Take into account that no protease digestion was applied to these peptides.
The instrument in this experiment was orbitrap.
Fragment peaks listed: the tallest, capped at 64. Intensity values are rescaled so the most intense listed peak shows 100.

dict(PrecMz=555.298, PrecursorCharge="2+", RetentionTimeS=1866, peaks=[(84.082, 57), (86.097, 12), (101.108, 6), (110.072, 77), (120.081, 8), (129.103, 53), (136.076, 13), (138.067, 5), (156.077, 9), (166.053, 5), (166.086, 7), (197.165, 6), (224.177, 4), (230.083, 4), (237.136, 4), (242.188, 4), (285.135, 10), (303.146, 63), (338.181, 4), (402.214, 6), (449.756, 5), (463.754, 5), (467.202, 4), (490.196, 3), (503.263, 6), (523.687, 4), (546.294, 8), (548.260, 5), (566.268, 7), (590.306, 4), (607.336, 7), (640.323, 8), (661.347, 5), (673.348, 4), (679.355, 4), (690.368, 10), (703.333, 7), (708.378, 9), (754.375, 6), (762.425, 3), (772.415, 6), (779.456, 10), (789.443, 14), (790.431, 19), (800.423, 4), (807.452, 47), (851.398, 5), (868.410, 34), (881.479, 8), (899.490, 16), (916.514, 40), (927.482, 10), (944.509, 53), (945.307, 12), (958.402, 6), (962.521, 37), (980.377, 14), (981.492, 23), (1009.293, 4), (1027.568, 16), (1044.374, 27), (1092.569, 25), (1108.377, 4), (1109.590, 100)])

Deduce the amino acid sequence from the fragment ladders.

The precursor ion (m/z 555.298, charge 2+) has a neutral mass of 1108.581 Da.

y series, C-terminal residue first, counted from water plus a proton (19.018):
y1 166.086: +147.068 = F
y2 303.146: +137.060 = H
y3 402.214: +99.068 = V
y4 503.263: +101.049 = T
y5 640.323: +137.060 = H
y6 754.375: +114.052 = N
y7 868.410: +114.035 = N
y8 981.492: +113.082 = L/I
The gap from the last y ion to the whole peptide (MH+) is 128.10, which corresponds to K

b ladder as read from the N-terminus, with a proton (1.007) as the base:
b2 242.188: +241.181 = a gap, perhaps K + L/I
b? 607.336: +365.148 = a stretch of undetermined residues
b? 708.378: +101.042 = T
b? 807.452: +99.074 = V
b? 944.509: +137.057 = H
Interval from the last b ion to the full peptide (MH+ less H2O): 147.07 = F

The matched sequence, KLNNHTVHF, has a theoretical mass of 1108.578 Da. Caveat: nothing in these steps tells L from I.

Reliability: high, 99%
Peak labels:
mz,ion
1109.59,prec
110.07,imm H
303.15,y2
84.08,imm K-NH3
944.51,b8
807.45,b7
916.51,a8
868.41,y7
981.49,y8
790.43,b7-NH3
789.44,b7-H2O
86.10,imm L/I
779.46,a7
927.48,b8-NH3
690.37,b6-H2O
285.14,y2-H2O
708.38,b6
640.32,y5
120.08,imm F
546.29,prec-H2O²⁺
607.34,b5
166.09,y1
503.26,y4
101.11,a1
402.21,y3
754.38,y6
463.75,b8-H2O²⁺
237.14,internal VH
242.19,b2
590.31,b5-NH3
338.18,internal HTV
224.18,b2-H2O
467.20,internal NNHT